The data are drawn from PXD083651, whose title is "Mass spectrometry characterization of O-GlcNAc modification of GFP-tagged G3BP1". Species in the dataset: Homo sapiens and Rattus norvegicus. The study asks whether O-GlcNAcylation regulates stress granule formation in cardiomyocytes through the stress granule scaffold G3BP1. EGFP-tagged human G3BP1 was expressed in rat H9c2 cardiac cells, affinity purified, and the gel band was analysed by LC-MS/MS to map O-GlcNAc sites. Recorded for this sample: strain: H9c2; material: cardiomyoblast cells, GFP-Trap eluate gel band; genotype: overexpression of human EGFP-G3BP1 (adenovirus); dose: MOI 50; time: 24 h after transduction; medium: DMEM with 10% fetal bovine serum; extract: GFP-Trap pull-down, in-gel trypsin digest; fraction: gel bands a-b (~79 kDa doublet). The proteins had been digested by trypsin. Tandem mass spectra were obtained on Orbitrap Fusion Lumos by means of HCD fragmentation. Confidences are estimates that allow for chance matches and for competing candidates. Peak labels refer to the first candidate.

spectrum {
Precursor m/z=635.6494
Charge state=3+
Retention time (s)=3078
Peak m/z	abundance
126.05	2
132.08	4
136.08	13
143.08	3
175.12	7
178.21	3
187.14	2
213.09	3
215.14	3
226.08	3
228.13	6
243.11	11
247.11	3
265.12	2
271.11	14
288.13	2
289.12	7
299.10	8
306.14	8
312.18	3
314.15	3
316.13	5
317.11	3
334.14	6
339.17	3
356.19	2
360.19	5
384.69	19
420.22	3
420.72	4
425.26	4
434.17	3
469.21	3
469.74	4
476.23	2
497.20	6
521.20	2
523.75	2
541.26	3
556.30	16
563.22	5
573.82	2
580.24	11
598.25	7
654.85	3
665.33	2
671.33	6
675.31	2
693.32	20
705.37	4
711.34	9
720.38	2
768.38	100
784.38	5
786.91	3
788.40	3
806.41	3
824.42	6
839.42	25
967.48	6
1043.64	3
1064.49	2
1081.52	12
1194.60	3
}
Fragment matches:
175.12 y1 +R
312.18 y2 +H
425.26 y3 +L
556.30 y4 +M
671.33 y5 +D
768.38 y6 +P
384.69 y6^2
839.42 y7 +A
420.22 y7^2
967.48 y8 +Q
1081.52 y9 +N
541.26 y9^2
1194.60 y10 +L
334.14 b2 +(ac)-QY
497.20 b3 +Y
598.25 b4 +T
711.34 b5 +L
824.42 b6 +L
1064.49 y9-17
316.13 b2-18
317.11 b2-17
580.24 b4-18
693.32 b5-18
806.41 b6-18
143.08 a1
306.14 a2
469.21 a3
187.14 internal-TL-28
213.09 internal-PD
215.14 internal-TL
228.13 internal-LN
243.11 internal-NQ
247.11 internal-YT-18
265.12 internal-YT
314.15 internal-NQA
356.19 internal-LNQ
136.08 imm(Y)
Suggested sequence: (ac)-QYYTLLNQAPDMLHR
Match confidence: good
Modified residues: acetylation on the N-terminus | Elemental formula: C85H129N23O25S | Theoretical neutral mass: 1903.9251 Da | Precursor error: +0.7 ppm | Bonds covered: 13 of 14 | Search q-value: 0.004 | Measured neutral mass: 1903.926 Da